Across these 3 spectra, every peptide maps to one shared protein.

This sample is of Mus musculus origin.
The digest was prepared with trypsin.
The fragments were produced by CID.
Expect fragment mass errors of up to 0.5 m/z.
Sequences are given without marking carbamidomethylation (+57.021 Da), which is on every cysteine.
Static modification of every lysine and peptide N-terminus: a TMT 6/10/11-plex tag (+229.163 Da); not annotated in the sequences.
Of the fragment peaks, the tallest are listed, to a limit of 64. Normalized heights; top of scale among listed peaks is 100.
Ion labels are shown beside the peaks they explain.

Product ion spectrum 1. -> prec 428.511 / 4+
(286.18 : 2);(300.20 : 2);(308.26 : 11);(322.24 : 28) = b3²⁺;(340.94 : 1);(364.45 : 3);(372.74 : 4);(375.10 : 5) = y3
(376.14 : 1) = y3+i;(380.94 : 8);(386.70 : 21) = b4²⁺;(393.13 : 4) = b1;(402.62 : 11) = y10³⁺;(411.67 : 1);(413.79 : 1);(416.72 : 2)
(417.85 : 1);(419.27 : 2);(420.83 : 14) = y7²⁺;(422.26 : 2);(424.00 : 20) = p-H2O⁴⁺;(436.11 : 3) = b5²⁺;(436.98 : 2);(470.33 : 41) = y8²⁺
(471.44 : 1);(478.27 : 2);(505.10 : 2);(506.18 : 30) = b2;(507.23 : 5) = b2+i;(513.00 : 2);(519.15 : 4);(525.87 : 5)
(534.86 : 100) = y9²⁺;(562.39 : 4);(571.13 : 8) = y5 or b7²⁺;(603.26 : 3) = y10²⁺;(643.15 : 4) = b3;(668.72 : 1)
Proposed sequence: YLHEVLRPVISR
Certainty: firm, 99%
Other contenders: n/a

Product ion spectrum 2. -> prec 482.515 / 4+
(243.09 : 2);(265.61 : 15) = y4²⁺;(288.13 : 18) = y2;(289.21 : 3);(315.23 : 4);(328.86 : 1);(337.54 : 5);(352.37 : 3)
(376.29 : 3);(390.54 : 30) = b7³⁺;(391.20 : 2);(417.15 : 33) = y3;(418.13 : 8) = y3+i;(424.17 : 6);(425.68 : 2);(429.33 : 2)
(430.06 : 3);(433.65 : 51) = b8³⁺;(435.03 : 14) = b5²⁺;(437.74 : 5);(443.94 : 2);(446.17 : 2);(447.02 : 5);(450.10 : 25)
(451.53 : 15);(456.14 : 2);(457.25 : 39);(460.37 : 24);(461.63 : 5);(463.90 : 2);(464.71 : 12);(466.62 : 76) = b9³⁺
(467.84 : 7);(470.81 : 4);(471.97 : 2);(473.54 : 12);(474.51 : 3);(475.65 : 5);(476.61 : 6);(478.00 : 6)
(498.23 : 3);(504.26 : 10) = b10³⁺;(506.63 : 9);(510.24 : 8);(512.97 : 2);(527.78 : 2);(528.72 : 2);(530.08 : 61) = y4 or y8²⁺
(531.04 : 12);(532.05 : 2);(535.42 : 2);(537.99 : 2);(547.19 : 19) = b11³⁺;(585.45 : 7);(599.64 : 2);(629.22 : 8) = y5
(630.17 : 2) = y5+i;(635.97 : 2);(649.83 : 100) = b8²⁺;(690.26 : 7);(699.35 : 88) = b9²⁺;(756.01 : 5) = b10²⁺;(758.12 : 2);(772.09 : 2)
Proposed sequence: TRFPHWDEVLELR
Certainty: firm, 98%
Other contenders: n/a

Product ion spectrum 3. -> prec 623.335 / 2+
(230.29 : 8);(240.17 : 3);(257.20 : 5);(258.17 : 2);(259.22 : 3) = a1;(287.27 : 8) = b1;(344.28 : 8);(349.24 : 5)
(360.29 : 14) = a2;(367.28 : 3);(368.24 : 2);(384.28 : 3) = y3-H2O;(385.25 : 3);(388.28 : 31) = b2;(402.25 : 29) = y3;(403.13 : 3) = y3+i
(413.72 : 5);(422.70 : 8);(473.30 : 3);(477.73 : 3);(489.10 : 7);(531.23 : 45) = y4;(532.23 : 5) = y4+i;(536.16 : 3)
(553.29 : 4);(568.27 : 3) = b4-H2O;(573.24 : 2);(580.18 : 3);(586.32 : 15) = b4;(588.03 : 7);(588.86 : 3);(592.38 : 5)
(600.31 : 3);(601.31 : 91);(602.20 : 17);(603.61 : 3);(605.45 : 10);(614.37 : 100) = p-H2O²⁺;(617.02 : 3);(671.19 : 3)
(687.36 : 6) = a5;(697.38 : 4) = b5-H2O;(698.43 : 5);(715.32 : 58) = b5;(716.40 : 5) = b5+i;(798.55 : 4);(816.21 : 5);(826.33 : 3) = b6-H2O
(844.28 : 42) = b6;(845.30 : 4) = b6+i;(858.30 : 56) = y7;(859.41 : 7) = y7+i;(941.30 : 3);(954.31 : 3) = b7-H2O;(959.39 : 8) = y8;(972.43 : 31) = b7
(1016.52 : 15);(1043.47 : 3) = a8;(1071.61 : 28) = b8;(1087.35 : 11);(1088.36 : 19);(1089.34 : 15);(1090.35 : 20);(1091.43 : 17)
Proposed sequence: GTPTEEQVR
Certainty: firm, 99%
Other contenders: n/a

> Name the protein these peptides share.
RasGAP-activating-like protein 1 (Rasal1, Q9Z268).

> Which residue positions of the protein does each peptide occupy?
TRFPHWDEVLELR (175-187), YLHEVLRPVISR (361-372), GTPTEEQVR (399-407).

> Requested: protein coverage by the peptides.
The covered part amounts to 34 of 799 residues (4%).